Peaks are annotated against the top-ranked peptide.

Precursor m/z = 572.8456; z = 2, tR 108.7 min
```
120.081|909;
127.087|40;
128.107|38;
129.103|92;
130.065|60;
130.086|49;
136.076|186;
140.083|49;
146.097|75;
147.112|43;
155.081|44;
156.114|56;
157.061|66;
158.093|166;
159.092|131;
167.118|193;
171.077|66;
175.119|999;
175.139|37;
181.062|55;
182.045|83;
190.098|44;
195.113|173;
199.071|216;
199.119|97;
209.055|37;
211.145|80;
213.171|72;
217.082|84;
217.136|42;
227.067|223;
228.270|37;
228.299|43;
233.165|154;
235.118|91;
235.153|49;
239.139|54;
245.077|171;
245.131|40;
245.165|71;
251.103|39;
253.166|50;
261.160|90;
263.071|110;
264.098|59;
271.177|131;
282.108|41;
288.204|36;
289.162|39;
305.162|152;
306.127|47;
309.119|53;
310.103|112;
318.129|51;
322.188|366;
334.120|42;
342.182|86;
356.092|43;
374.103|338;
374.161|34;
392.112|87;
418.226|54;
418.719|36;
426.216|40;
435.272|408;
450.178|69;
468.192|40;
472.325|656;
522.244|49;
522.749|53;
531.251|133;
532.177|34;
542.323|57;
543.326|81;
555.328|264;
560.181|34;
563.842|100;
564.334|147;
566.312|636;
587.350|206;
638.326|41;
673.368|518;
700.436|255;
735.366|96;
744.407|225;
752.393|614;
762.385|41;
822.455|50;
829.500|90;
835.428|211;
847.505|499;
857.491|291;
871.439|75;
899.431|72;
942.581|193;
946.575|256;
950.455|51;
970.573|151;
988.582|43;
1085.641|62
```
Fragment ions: 175.12 = y1, 288.20 = y2, 472.33 = y4, 587.35 = y5, 700.44 = y6, 847.51 = y7, 946.58 = y8, 199.12 = b1, 673.37 = b5, 744.41 = b6, 857.49 = b7, 970.57 = b8, 158.09 = y1-NH3, 271.18 = y2-NH3, 829.50 = y7-H2O, 942.58 = a8, 563.84 = precursor-H2O²⁺, 564.33 = precursor-NH3²⁺, 233.17 = FL-CO internal, 261.16 = FL internal, 120.08 = immonium F
Suggested sequence: (+42.01)-RVFLDALLR, 85%
Mods: acetylation on the N-terminus
Formula: C53H89N15O13
Monoisotopic mass: 1143.6764 Da
Precursor mass error: +0.2 ppm
Backbone bonds with an ion: 8 of 8

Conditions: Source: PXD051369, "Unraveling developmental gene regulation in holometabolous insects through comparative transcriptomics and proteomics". Biological source: Bombyx mori. Sample conditions: material: whole animal; time: egg, freshly laid (white); stage: egg. The protein sample was treated with trypsin for digestion. Mass spectrometer: Orbitrap Exploris 480. Fragmentation method: HCD.